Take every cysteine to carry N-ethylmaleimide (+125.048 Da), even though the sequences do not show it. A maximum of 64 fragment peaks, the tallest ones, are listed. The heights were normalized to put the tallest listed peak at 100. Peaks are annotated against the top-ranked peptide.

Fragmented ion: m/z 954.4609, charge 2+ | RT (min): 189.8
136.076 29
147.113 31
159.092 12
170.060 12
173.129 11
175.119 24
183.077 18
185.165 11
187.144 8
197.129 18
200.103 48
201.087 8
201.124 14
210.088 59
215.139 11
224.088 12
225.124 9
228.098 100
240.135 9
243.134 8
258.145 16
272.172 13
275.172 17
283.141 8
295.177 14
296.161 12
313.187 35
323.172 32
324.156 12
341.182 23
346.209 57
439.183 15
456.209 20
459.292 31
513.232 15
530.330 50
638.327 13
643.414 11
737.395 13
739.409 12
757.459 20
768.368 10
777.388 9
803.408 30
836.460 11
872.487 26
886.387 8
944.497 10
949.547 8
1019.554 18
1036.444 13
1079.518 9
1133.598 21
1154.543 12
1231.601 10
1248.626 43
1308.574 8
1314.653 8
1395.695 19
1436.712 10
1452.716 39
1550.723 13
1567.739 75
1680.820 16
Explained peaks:
ion	m/z
y1	147.113
y2	275.172
y3	346.209
y4	459.292
y5	530.330
y6	643.414
y7	757.459
y8	872.487
y9	1019.554
y10	1133.598
y11	1248.626
y12	1395.695
y13	1452.716
y14	1567.739
y15	1680.820
b2	228.098
b3	341.182
b4	456.209
b5	513.232
b9	1036.444
y2-NH3	258.145
y11-NH3	1231.601
y14-NH3	1550.723
b2-H2O	210.088
b3-H2O	323.172
b3-NH3	324.156
b4-NH3	439.183
a2	200.103
a3	313.187
int SI-CO	173.129
int SI	201.124
Likeliest peptide: (+26)-NSIDGFDNFDNIALAQK, moderate, 80%
Neutral mass: 1906.907 Da

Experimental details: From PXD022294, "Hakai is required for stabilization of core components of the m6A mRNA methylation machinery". The sample was sourced from Drosophila melanogaster. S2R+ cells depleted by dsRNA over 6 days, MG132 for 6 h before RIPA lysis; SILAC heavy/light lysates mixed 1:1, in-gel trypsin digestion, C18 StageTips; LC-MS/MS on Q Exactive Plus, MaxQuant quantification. Sample conditions: strain: S2R+; material: cells; genotype: control knockdown (lacZ dsRNA). The sample was digested using trypsin. The instrument was Q Exactive Plus, and the fragmentation method was HCD.